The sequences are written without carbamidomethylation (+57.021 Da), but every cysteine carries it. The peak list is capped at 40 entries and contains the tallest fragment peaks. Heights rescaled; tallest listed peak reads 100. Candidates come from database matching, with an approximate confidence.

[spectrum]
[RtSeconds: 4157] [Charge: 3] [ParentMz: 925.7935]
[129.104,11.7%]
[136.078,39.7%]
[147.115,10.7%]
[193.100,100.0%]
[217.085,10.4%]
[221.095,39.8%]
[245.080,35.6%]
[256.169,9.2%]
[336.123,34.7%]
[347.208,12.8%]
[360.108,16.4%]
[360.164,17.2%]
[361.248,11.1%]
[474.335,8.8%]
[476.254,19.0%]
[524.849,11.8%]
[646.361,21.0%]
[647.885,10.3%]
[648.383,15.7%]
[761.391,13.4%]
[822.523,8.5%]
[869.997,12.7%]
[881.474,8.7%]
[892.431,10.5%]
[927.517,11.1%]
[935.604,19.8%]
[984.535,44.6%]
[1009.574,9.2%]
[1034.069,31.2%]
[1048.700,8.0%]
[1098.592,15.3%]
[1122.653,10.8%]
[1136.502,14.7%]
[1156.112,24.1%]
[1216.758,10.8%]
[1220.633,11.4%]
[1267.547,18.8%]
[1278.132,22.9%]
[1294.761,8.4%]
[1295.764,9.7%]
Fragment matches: y(1)+ = 147.115, y(3)+ = 361.248, y(4)+ = 474.335, y(7)+ = 881.474, y(8)+ = 1009.574, y(9)+ = 1122.653, y(14)++ = 869.997, y(15)++ = 927.517, y(16)++ = 984.535, y(17)++ = 1034.069, y(18)++ = 1098.592, y(19)++ = 1156.112, y(20)++ = 1220.633, y(21)++ = 1278.132, b(2)+ = 221.095, b(3)+ = 336.123, y(1)-H2O+ = 129.104, a(2)+ = 193.100, internal DE-CO = 217.085, internal DE = 245.080, internal DED = 360.108, imm. Y = 136.078
Likeliest peptide: GYDEDEVNDFLEQVIKDYELTIK
Confidence: firm, 99%
Mods: none; Theoretical neutral mass: 2774.3174 Da; Explained intensity: 68%; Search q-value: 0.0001; Measured neutral mass: 2774.359 Da

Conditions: The sample: material: bacterial cells; medium: meat simulation medium; time: exponential growth phase. Cleaved with trypsin. Which instrument and fragmentation? Q Exactive HF-X and HCD.